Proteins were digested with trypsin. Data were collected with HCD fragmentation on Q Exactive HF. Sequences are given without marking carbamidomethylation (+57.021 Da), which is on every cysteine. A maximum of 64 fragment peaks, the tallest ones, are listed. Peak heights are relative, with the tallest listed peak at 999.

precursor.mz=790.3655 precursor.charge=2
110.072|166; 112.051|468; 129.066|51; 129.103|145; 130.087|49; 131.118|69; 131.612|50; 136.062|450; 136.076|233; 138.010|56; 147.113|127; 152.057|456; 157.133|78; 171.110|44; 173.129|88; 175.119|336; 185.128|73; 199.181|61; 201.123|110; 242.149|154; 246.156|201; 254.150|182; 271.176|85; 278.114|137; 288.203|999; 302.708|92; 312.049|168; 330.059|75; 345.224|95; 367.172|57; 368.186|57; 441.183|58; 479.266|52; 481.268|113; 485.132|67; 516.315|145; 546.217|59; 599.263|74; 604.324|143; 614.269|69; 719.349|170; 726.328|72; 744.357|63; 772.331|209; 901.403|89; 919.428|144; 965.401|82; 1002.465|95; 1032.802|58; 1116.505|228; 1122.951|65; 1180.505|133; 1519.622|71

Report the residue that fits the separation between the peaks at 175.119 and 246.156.
Gap 71.037: alanine (A), residue mass 71.037.

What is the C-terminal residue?
Arginine (R)

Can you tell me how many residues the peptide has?
A total of 14 residues.

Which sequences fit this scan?
GTLQNM[+15.9949]EADMQVAR
Reliability: 0.99

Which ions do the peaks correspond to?
y1 at 175.119, y2 at 246.156, b3-H2O at 254.150, y3 at 345.224, y5 at 604.324, y6 at 719.349, b7-H2O at 772.331, y8 at 919.428, y9-CH4SO at 1002.465, y10-CH4SO at 1116.505, y10 at 1180.505